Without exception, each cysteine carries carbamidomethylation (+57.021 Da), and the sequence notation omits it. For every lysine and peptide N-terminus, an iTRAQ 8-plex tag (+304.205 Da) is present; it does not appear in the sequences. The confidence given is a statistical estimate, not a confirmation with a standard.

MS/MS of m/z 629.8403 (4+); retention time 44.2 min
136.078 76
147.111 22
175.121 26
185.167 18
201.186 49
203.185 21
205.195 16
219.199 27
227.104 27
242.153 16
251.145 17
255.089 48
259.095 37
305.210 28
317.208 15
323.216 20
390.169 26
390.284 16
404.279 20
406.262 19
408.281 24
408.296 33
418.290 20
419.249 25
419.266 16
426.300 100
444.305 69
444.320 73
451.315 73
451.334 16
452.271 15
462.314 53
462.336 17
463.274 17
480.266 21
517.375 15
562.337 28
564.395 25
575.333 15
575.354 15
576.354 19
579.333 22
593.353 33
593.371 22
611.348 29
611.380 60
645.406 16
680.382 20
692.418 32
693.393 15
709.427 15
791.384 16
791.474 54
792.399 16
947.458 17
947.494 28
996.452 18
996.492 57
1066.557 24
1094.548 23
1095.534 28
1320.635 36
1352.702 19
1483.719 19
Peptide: SFHDVGFPEYVLQEIK
Certainty: strong, 90%
Precursor mass error: -10.0 ppm | Explained intensity: 19% | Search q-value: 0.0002 | Observed mass: 2515.332 Da | Order not shown by the fragments: S1-D4, V5-G6, P8-E9, V11-E14
Peak identities: 451.315: y1, 564.395: y2, 791.384: b4, 947.494: b6, 1094.548: b7, 1320.635: b9, 1483.719: b10, 1066.557: a7, 136.078: immonium Y, 305.210: tag ion

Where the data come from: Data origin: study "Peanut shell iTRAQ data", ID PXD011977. Sample source (organism): Arachis hypogaea. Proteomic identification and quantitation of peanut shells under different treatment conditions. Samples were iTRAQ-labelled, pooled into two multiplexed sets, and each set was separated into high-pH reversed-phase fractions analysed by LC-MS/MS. Conditions of this sample: run type: fraction series; material: shell; extract: high-pH reversed-phase peptide fraction; itraq channels: mixed treatment conditions. For digestion, trypsin was used. Mass spectrometer used: TripleTOF 5600.